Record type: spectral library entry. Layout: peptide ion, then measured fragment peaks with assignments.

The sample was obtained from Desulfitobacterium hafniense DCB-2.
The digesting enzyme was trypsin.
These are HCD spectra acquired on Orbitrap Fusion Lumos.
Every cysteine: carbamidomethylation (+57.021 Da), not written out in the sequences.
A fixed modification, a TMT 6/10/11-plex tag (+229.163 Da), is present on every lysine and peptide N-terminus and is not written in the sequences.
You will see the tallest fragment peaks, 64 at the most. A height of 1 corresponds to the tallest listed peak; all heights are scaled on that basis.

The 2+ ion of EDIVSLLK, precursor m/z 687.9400
474.244 | 1.00 = b2
230.172 | 0.57 = cleaved tag
376.279 | 0.43 = y1
587.329 | 0.39 = b3
773.431 | 0.35 = b5
1217.744 | 0.29
1216.746 | 0.24
489.364 | 0.23 = y2
1219.753 | 0.22
788.551 | 0.22 = y5
901.636 | 0.21 = y6
886.516 | 0.21 = b6
868.505 | 0.17 = b6-H2O
359.216 | 0.16 = b1
755.420 | 0.16 = b5-H2O
999.600 | 0.16 = b7
602.449 | 0.14 = y3
331.221 | 0.13 = a1
659.399 | 0.12
1016.663 | 0.12 = y7
559.334 | 0.09 = a3
1145.706 | 0.08
858.521 | 0.08 = a6
658.403 | 0.07
178.254 | 0.07
402.258 | 0.07
678.935 | 0.05 = precursor-H2O 2+
188.161 | 0.05
403.164 | 0.05
247.110 | 0.04
176.161 | 0.04
745.436 | 0.04 = a5
1017.610 | 0.04
173.151 | 0.03
201.125 | 0.03 = int. SL
275.105 | 0.03
136.077 | 0.03
265.120 | 0.03
186.154 | 0.03
1202.735 | 0.03
1199.727 | 0.03
230.179 | 0.03
120.082 | 0.03
214.088 | 0.02
840.510 | 0.02
101.072 | 0.02
491.307 | 0.02
1198.734 | 0.02
229.120 | 0.02 = int. DI
376.242 | 0.02
1201.742 | 0.02
282.184 | 0.02
742.436 | 0.02
562.344 | 0.02
729.440 | 0.02
586.344 | 0.02
377.226 | 0.02
328.189 | 0.02 = int. DIV
971.604 | 0.02 = a7
397.211 | 0.02
421.175 | 0.02
671.471 | 0.02 = y4-H2O
316.117 | 0.01
248.183 | 0.01
Confidence in the match: secure, 99%

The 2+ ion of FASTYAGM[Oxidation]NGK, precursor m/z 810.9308
230.172 | 1.00 = cleaved tag
377.241 | 0.32 = b1
349.246 | 0.27 = a1
778.932 | 0.25 = precursor-CH4SO 2+
448.279 | 0.23 = b2
636.360 | 0.19 = b4
758.442 | 0.19 = y6-CH4SO
535.312 | 0.18 = b3
433.301 | 0.15 = y2
687.403 | 0.15 = y5-CH4SO
547.344 | 0.15 = y3
799.423 | 0.14 = b5
870.461 | 0.13 = b6
921.504 | 0.13 = y7-CH4SO
1109.585 | 0.11 = y9-CH4SO
771.429 | 0.10 = a5
507.317 | 0.09 = a3
743.412 | 0.09
420.285 | 0.09 = a2
1399.731 | 0.09
927.482 | 0.08 = b7
1180.621 | 0.08 = y10-CH4SO
608.365 | 0.08 = a4
376.279 | 0.07 = y1
1402.734 | 0.07
618.348 | 0.07 = b4-H2O
781.413 | 0.06 = b5-H2O
188.161 | 0.06
136.077 | 0.06 = immonium Y
175.120 | 0.06
173.150 | 0.06
186.154 | 0.05
1398.729 | 0.05
1401.736 | 0.05
1070.552 | 0.05
273.214 | 0.05
1010.518 | 0.05 = b8-CH4SO
176.161 | 0.05
1327.693 | 0.04
359.215 | 0.04
1382.712 | 0.04
188.167 | 0.04
1196.724 | 0.04
630.382 | 0.04 = y4-CH4SO
1053.530 | 0.04
178.255 | 0.04
178.249 | 0.04
1022.554 | 0.03 = y8-CH4SO
500.819 | 0.03
110.072 | 0.03
301.245 | 0.03
627.404 | 0.03
586.368 | 0.03
486.818 | 0.03
175.158 | 0.03
642.418 | 0.03
846.504 | 0.03
1124.678 | 0.03
491.320 | 0.03
1099.695 | 0.03
166.352 | 0.03
520.976 | 0.03
226.378 | 0.03
474.234 | 0.03
Confidence in the match: secure, 99%

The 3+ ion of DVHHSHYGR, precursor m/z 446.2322
110.072 | 1.00 = immonium H
345.200 | 0.47 = b1
444.269 | 0.45 = b2
360.031 | 0.34
619.298 | 0.33 = y5
225.100 | 0.30 = int. HS
581.329 | 0.29 = b3
416.274 | 0.25 = a2
100.113 | 0.25
173.130 | 0.20
395.207 | 0.18 = y3
553.334 | 0.18 = a3
532.266 | 0.17 = y4
114.128 | 0.16
175.120 | 0.15 = y1
178.252 | 0.14
146.082 | 0.14
359.031 | 0.13
116.071 | 0.11
273.214 | 0.09
756.358 | 0.08 = y6
167.056 | 0.08
158.093 | 0.07 = y1-NH3
197.104 | 0.07 = int. HS-CO
388.163 | 0.06 = int. SHY
232.142 | 0.06 = y2
136.077 | 0.06 = immonium Y
301.132 | 0.06 = int. HY
100.076 | 0.06
273.136 | 0.06 = int. HY-CO
266.637 | 0.05 = y4 2+
378.179 | 0.05 = y3-NH3
179.094 | 0.05
230.172 | 0.05 = cleaved tag
154.087 | 0.05
142.087 | 0.05
629.283 | 0.04
189.125 | 0.04
168.056 | 0.04
207.089 | 0.04 = int. HS-H2O
114.092 | 0.04
115.087 | 0.04
215.176 | 0.04
738.347 | 0.04 = y6-H2O
369.677 | 0.04 = y6-H2O 2+
275.126 | 0.04 = int. HH
157.135 | 0.03
172.098 | 0.03
497.230 | 0.03
155.119 | 0.03
277.170 | 0.03
448.743 | 0.03
124.088 | 0.03
187.145 | 0.03
143.119 | 0.03
171.114 | 0.03
201.125 | 0.03
237.136 | 0.03 = int. VH
197.130 | 0.03
310.153 | 0.03 = y5 2+
318.204 | 0.03
440.306 | 0.03
344.000 | 0.03
178.259 | 0.03
Confidence in the match: secure, 99%